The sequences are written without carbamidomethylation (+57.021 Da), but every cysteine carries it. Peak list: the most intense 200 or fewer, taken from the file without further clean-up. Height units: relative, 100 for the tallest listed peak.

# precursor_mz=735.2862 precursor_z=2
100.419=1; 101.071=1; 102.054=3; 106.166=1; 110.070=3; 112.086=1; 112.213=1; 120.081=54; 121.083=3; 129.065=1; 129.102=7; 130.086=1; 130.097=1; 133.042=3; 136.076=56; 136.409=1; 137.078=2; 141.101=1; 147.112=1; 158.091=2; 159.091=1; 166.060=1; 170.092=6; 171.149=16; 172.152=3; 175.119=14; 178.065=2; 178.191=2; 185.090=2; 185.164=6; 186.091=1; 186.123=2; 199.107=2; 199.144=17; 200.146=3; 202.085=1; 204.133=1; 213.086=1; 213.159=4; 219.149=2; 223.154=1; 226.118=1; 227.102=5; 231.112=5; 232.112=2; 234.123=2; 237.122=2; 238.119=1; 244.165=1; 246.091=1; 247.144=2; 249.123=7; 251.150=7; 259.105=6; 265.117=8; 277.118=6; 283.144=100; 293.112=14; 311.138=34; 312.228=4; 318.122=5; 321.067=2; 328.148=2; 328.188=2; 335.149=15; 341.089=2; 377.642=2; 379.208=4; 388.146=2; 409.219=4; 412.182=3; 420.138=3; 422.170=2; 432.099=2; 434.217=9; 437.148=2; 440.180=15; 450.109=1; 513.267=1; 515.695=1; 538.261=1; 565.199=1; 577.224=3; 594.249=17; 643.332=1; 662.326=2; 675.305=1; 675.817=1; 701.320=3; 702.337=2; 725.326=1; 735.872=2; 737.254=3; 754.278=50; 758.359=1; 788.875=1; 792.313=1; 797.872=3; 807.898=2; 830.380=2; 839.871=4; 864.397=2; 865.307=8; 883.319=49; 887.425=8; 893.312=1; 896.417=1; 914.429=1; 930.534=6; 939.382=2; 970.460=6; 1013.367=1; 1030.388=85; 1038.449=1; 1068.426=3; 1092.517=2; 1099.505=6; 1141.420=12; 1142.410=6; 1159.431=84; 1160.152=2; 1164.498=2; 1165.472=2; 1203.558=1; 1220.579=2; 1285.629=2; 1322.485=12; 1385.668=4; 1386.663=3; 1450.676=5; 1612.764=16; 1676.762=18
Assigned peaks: 175.12 is y1, 335.15 is y2, 434.22 is y3, 594.25 is y4, 754.28 is y5, 377.64 is y5²⁺, 883.32 is y6, 1030.39 is y7, 515.70 is y7²⁺, 1159.43 is y8, 1322.49 is y9, 311.14 is b2, 440.18 is b3, 158.09 is y1-NH3, 318.12 is y2-NH3, 577.22 is y4-NH3, 737.25 is y5-NH3, 865.31 is y6-H2O, 1013.37 is y7-NH3, 1141.42 is y8-H2O, 1142.41 is y8-NH3, 422.17 is b3-H2O, 283.14 is a2, 412.18 is a3, 249.12 is int. EF-CO, 259.11 is int. EF-H2O, 265.12 is int. YE-CO, 277.12 is int. EF, 293.11 is int. YE, 321.07 is int. CC, 420.14 is int. CCV, 432.10 is int. ECC-H2O, 437.15 is int. FEC, 450.11 is int. ECC, 102.05 is imm(E), 112.09 is imm(R-NH3), 120.08 is imm(F), 133.04 is imm(C(cam)), 136.08 is imm(Y), 121.08 is imm(F) isotope, 137.08 is imm(Y) isotope
Shortlist:
#1 FYEFECCVCR, 99%
Mods: only the fixed ones; Formula: C63H88N16O19S3; Calculated monoisotopic mass: 1468.5574 Da; Precursor error: +0.3 ppm; Neutral mass: 1468.558 Da; Order not shown by the fragments: none
Looks chimeric with: VVIVDPETGKEM(ox)SVYEAYR, 3+, precursor 734.37. Ions: 199.14 is b2, 312.23 is b3, 409.22 is y3, 538.26 is y4, 701.32 is y5, 887.43 is y7

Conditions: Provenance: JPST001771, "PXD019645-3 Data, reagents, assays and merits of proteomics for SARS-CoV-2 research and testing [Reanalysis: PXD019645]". Cell lysates digested, peptides fractionated into many fractions (possibly stable isotope labelled), analysed by LC-MS/MS on an Orbitrap Fusion Lumos; reanalysed with MaxQuant. Conditions of this sample: material: cells. The proteins were cleaved with trypsin. Which instrument? Orbitrap Fusion Lumos.